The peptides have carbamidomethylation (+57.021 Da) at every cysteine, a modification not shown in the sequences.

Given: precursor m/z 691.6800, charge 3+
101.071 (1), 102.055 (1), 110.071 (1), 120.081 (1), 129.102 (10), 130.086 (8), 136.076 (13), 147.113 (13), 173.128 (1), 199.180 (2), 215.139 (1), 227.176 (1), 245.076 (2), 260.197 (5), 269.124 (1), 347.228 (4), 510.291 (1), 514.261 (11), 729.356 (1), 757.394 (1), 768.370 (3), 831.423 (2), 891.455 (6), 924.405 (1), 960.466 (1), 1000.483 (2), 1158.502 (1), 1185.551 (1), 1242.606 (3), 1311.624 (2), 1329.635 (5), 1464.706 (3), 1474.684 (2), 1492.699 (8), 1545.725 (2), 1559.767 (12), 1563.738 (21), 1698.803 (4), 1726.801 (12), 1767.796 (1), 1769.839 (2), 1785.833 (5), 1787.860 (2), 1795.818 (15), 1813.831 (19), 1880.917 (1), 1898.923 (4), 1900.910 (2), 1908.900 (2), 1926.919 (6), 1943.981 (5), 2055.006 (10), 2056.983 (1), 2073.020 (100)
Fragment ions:
147.113 y(1) +K
260.197 y(2) +L
347.228 y(3) +S
510.291 y(4) +Y
831.423 y(7) +SYA
960.466 y(8) +E
1559.767 y(13)
1943.981 y(16) +RID
514.261 b(4)
757.394 b(6) +SR
1000.483 b(8) +NE
1242.606 b(10) +LE
1329.635 b(11) +S
1492.699 b(12) +Y
1563.738 b(13) +A
1726.801 b(14) +Y
1813.831 b(15) +S
1926.919 b(16) +L
129.102 y(1)-H2O
130.086 y(1)-NH3
269.124 b(2)-NH3
1311.624 b(11)-H2O
1474.684 b(12)-H2O
1545.725 b(13)-H2O
1795.818 b(15)-H2O
1908.900 b(16)-H2O
102.055 a(1)
1464.706 a(12)
1698.803 a(14)
1785.833 a(15)
1898.923 a(16)
2073.020 p
136.076 immonium Y
ID: ERIDSRNELESYAYSLK, confident, 99%
Modified residues: none | Elemental formula: C89H141N25O32 | Precursor error: +0.3 ppm | Share of listed intensity explained: 87% | Protein: Endoplasmic reticulum chaperone BIP (hspa5, Q7SZD3) | Position in protein: 555-571 | Organism: Danio rerio | Precursor neutral mass: 2072.018 Da | Residues whose order the peaks leave open: R2-D4, S5-R6, N7-E8

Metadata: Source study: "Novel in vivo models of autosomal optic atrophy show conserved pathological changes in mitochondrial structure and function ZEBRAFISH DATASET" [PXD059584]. Organism: Danio rerio. Recorded for this sample: material: larval heads. The peptides come from proteins digested with trypsin. Source instrument: Q Exactive. Charge deconvolution was applied to those fragments whose charge was readable.